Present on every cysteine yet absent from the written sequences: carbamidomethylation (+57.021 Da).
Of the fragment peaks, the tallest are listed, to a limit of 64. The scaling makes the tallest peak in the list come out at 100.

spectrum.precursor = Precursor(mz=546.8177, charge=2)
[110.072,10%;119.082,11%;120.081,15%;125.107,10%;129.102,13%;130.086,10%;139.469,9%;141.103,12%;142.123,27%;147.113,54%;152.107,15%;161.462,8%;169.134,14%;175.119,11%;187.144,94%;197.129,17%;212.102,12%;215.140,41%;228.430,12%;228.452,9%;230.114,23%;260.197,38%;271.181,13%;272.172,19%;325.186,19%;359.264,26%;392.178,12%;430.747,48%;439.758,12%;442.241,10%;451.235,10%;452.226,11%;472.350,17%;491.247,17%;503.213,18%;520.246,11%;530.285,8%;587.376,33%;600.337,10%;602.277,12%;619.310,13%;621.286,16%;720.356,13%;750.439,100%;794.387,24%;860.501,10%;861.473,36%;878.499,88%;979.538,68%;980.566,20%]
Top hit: LTQYDIVIK - confident, 99%
PTMs: none
Molecular formula: C51H85N11O15
Calculated monoisotopic mass: 1091.6227 Da
Error: -1.7 ppm
Intensity explained: 67%
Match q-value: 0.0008
Precursor neutral mass: 1091.621 Da
Residues whose order the peaks leave open: none
Assigned peaks: 129.102 [y(1)-H2O]; 130.086 [y(1)-NH3]; 147.113 [y(1)]; 187.144 [a(2)]; 197.129 [b(2)-H2O]; 212.102 [internal TQ-H2O]; 215.140 [b(2)]; 230.114 [internal TQ]; 260.197 [y(2)]; 325.186 [b(3)-H2O]; 359.264 [y(3)]; 392.178 [internal YDI]; 430.747 [y(7)-H2O 2+]; 472.350 [y(4)]; 491.247 [internal YDIV]; 587.376 [y(5)]; 621.286 [b(5)]; 750.439 [y(6)]; 861.473 [y(7)-NH3]; 878.499 [y(7)]; 979.538 [y(8)]

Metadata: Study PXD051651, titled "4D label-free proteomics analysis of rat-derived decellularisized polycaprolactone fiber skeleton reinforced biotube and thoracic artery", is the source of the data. Species: Rattus norvegicus. Recorded for this sample: material: decellularized polycaprolactone fiber reinforced biotube. Digestion protease: trypsin. Instrument: Orbitrap Fusion, HCD.